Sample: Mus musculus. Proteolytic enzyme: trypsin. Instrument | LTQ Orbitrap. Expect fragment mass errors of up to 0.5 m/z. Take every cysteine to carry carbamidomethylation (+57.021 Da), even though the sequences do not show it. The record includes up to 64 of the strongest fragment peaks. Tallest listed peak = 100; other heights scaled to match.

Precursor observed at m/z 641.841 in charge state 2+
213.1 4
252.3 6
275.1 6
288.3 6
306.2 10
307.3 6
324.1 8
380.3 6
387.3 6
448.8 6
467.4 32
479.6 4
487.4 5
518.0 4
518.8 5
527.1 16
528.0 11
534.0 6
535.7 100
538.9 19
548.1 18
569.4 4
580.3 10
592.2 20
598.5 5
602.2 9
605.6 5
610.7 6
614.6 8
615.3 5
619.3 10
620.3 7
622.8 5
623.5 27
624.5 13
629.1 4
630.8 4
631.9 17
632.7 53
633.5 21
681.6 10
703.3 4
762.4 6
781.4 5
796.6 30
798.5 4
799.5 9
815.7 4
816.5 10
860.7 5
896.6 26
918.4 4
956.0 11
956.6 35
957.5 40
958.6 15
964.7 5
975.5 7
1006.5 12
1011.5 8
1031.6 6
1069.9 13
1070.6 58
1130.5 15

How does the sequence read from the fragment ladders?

The precursor sits at m/z 641.841 with charge 2+, so the neutral mass is 1281.667 Da.

y ladder, read from the C-terminal end, beginning with water plus a proton (19.018):
y 252.3: +233.3 = an unread stretch
y 380.3: +128.0 = K/Q
y 467.4: +87.1 = S
y 580.3: +112.9 = L/I
y 681.6: +101.3 = T
y 796.6: +115.0 = D
y 956.6: +160.0 = C(+57.02)
y 1070.6: +114.0 = N
MH+ exceeds the last y ion by 212.1, corresponding to a gap consistent with D + P, or L/I + V

b series read N-terminus first; origin at a proton (1.007):
b2 213.1: +212.1 = a gap consistent with D + P, or L/I + V
b4 487.4: +274.3 = a gap consistent with C(+57.02) + N, or H + H
b5 602.2: +114.8 = D
b6 703.3: +101.1 = T
b7 816.5: +113.2 = L/I
b9 1031.6: +215.1 = a gap consistent with K/Q + S, or N + T
b10 1130.5: +98.9 = V
What remains between the final b ion and the whole peptide (MH+, less water)? 134.2 = an unread stretch

These steps get as far as [212.1]NCDTLS(K/Q)V[134.2], leaving the gaps open. Read L as L or I.

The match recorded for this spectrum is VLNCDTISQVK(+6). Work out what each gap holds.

VL weighs 212.152, for the gap of 212.1.
K(+6) weighs 134.115, for the gap of 134.2.
The peptide's calculated mass is 1281.669 Da.

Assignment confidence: very strong
Ion assignments:
- 252.3: y(2)
- 380.3: y(3)
- 467.4: y(4)
- 580.3: y(5)
- 681.6: y(6)
- 796.6: y(7)
- 956.6: y(8)
- 1070.6: y(9)
- 535.7: y(9)++
- 213.1: b(2)
- 487.4: b(4)
- 602.2: b(5)
- 703.3: b(6)
- 816.5: b(7)
- 1031.6: b(9)
- 1130.5: b(10)
- 527.1: y(9)-H2O++
- 798.5: b(7)-H2O
- 799.5: b(7)-NH3
- 632.7: p-H2O++